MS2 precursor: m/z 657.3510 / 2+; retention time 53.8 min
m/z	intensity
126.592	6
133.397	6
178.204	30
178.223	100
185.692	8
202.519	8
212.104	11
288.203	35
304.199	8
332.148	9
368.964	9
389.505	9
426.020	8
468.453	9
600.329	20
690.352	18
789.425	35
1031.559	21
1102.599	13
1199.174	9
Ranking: {"NPAK[GG]VWTDLR": 0.99}
Modified residues: a diglycine remnant of ubiquitin on K4; Calculated monoisotopic mass: 1312.6888 Da; Precursor mass error: -1.0 ppm; Intensity explained: 41%; Bond coverage: 6 of 9; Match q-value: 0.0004; Organism: Homo sapiens
Fragment ions: 288.203 (y2), 690.352 (y5), 789.425 (y6), 1031.559 (y7), 1102.599 (y8), 600.329 (y9++), 212.104 (b2)

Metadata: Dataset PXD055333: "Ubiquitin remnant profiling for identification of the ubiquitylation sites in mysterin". Derived from Homo sapiens. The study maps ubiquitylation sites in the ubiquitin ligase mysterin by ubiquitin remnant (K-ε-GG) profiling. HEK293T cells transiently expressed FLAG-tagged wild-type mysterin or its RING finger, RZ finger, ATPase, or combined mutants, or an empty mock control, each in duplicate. Sample conditions: strain: HEK293T; material: cells; genotype: mysterin wild type overexpression; extract: K-ε-GG ubiquitin remnant peptide enrichment. The digestion used trypsin. Peptides were fragmented with HCD and the spectra were recorded on Orbitrap Fusion Lumos.